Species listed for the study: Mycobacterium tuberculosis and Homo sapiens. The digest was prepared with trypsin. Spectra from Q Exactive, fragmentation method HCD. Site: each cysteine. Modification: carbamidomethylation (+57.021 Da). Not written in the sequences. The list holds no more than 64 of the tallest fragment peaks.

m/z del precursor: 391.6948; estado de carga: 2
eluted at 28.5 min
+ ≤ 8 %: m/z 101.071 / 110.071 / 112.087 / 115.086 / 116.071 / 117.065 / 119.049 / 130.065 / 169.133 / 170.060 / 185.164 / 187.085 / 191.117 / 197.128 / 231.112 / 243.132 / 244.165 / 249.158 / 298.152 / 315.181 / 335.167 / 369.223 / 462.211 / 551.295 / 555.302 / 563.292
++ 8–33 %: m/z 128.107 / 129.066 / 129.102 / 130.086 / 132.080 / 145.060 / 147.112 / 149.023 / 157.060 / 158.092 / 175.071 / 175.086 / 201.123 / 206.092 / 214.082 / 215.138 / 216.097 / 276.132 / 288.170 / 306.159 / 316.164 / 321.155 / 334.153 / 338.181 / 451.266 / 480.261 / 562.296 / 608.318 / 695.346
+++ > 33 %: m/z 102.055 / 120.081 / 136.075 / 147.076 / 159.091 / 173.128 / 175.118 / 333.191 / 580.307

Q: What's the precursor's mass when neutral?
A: 781.375 Da, the result of (m/z minus 1.00728) times 2.

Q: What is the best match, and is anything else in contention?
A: SSGAFWK
Match probability: 0.99

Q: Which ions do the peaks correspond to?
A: 120.081 [imm(F)] | 129.102 [y1-H2O] | 130.086 [y1-NH3] | 147.076 [a2] | 147.112 [y1] | 157.060 [b2-H2O] | 159.091 [imm(W)] | 175.071 [b2] | 214.082 [b3-H2O] | 216.097 [internal-SGA] | 276.132 [internal-GAF] | 315.181 [y2-H2O] | 316.164 [y2-NH3] | 333.191 [y2] | 462.211 [internal-GAFW] | 480.261 [y3] | 551.295 [y4] | 608.318 [y5] | 695.346 [y6]